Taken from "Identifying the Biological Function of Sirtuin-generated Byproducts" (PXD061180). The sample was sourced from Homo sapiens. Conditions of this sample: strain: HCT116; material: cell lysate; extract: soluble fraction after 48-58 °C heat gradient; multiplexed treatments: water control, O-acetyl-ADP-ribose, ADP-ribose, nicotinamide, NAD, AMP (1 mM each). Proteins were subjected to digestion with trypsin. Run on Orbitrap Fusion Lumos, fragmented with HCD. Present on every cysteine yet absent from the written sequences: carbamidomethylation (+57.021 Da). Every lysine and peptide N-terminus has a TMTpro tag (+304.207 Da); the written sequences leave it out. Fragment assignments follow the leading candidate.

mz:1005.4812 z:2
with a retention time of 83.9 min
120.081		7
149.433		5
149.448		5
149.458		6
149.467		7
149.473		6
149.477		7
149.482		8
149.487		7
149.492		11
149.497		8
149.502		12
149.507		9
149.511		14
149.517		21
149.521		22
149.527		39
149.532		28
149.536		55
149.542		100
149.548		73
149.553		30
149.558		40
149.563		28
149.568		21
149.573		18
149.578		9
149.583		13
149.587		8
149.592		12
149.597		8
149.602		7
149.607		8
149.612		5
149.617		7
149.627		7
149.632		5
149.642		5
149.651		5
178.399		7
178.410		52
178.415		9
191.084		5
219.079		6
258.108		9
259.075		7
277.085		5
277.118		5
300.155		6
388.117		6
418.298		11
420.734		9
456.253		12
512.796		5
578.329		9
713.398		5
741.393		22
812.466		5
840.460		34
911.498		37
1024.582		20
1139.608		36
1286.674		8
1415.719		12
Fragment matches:
418.298 b1 +L
578.329 b2 +C
741.393 b3 +Y
840.460 b4 +V
911.498 b5 +A
1024.582 b6 +L
1139.608 b7 +D
1286.674 b8 +F
1415.719 b9 +E
713.398 a3
812.466 a4
120.081 immonium F
Top candidate: LCYVALDFEQEM(+15.99)AT
Match confidence: 0.99
PTMs: oxidation on M12; Chemical formula: C82[13C]7H137N17[15N]2O29S2; Precursor mass error: +1.6 ppm; Share of listed intensity explained: 20%; Cleavages seen: 9 of 13; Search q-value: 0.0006; Precursor neutral mass: 2008.948 Da